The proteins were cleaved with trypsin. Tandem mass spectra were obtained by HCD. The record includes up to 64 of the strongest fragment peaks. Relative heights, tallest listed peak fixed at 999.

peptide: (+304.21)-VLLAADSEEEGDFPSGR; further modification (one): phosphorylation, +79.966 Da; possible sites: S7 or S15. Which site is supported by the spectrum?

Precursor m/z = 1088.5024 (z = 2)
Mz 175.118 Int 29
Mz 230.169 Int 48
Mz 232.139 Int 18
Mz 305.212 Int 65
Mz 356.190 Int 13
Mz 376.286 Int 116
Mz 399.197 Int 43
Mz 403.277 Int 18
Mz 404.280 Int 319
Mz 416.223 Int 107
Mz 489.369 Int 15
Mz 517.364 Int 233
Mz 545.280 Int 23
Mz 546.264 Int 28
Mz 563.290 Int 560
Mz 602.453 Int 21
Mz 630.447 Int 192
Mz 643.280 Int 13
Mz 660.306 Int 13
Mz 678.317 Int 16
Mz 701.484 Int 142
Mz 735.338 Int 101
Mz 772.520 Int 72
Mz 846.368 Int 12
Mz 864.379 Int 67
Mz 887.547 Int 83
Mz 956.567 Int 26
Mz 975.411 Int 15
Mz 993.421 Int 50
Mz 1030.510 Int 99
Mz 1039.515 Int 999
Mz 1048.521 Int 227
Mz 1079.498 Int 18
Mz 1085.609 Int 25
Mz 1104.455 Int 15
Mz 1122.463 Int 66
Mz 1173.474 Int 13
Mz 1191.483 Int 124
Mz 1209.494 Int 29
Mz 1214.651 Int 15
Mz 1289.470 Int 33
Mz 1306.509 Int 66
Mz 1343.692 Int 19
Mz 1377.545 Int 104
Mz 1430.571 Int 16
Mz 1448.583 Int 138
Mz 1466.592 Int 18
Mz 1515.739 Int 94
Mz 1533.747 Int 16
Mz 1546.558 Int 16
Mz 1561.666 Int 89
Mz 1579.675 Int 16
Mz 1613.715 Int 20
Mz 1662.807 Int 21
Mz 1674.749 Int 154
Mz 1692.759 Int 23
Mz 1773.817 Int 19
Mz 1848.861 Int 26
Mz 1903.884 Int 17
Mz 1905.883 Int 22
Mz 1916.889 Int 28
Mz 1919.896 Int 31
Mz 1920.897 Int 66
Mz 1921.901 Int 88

Localization to S7 is in line with y4 at 416.223, y5 at 563.290 and y7 at 735.338; localization to S15 is not. S7 bears the modification, and the peptide is (+304.21)-VLLAADS(+79.97)EEEGDFPSGR.

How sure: secure, 99%
Ions assigned: 175.12 = y1, 232.14 = y2, 416.22 = y4, 563.29 = y5, 678.32 = y6, 735.34 = y7, 864.38 = y8, 993.42 = y9, 1122.46 = y10, 1289.47 = y11, 1546.56 = y14, 404.28 = b1, 517.36 = b2, 630.45 = b3, 701.48 = b4, 772.52 = b5, 887.55 = b6, 1613.72 = b12, 399.20 = y4-NH3, 545.28 = y5-H2O, 546.26 = y5-NH3, 660.31 = y6-H2O, 846.37 = y8-H2O, 975.41 = y9-H2O, 1104.46 = y10-H2O, 1191.48 = y11-H3PO4, 1306.51 = y12-H3PO4, 1377.55 = y13-H3PO4, 1448.58 = y14-H3PO4, 1561.67 = y15-H3PO4, 1674.75 = y16-H3PO4, 956.57 = b7-H3PO4, 1085.61 = b8-H3PO4, 1214.65 = b9-H3PO4, 1343.69 = b10-H3PO4, 1515.74 = b12-H3PO4, 1662.81 = b13-H3PO4, 376.29 = a1, 489.37 = a2, 602.45 = a3, 1039.52 = precursor-H3PO4++, 1079.50 = precursor-H2O++, 305.21 = whole tag